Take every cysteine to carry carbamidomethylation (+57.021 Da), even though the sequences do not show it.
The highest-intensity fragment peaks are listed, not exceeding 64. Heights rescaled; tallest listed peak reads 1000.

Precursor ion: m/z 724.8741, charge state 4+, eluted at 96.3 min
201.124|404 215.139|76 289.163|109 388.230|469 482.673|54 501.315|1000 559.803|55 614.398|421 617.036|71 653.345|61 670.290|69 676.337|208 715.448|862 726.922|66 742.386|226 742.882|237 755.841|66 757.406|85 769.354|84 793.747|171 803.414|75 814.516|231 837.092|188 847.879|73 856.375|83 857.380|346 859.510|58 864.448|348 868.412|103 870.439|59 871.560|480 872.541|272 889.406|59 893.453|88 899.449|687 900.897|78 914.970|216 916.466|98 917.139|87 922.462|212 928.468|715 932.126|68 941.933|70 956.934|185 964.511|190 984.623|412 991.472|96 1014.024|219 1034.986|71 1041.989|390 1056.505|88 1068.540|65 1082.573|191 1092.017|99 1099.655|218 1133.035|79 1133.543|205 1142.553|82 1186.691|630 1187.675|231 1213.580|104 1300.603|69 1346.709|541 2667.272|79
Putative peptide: LSSTESGAHVVTPFHCSDLGVTILVNR
Confidence: firm, 99%
Modifications: only the fixed ones
Error: +4.3 ppm
Matched intensity: 71%
Bond coverage: 20 of 26
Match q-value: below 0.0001
Stretches of unproven order: T4-E5, S6-A8, P13-F14, L19-G20, N26-R27
Peak annotations: 501.32: y4; 715.45: y6; 928.47: y26^3+; 899.45: y25^3+; 1186.69: y11; 1346.71: y12; 388.23: y3; 614.40: y5; 984.62: y9; 201.12: b2; 1041.99: b20^2+; 864.45: y15^2+; 742.88: y13^2+ 13C; 814.52: y7; 742.39: y13^2+; 1014.02: y18^2+; 1099.66: y10; 914.97: y16^2+; 1133.54: b22-H2O^2+ 13C; 1082.57: y19^2+; 964.51: y17^2+; 837.09: b24^3+; 956.93: b18^2+; 793.75: y22^3+; 289.16: y2; 1133.04: b22-H2O^2+; 215.14: internal TI; 1068.54: b11; 870.44: y24^3+

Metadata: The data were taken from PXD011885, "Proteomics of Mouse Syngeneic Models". This sample is of Mus musculus origin. Conditions of this sample: strain: RENCA; tumor type: renal cancer; extract: membrane-enriched fraction. Peptides were produced with trypsin as the protease. Acquisition: HCD on Q Exactive.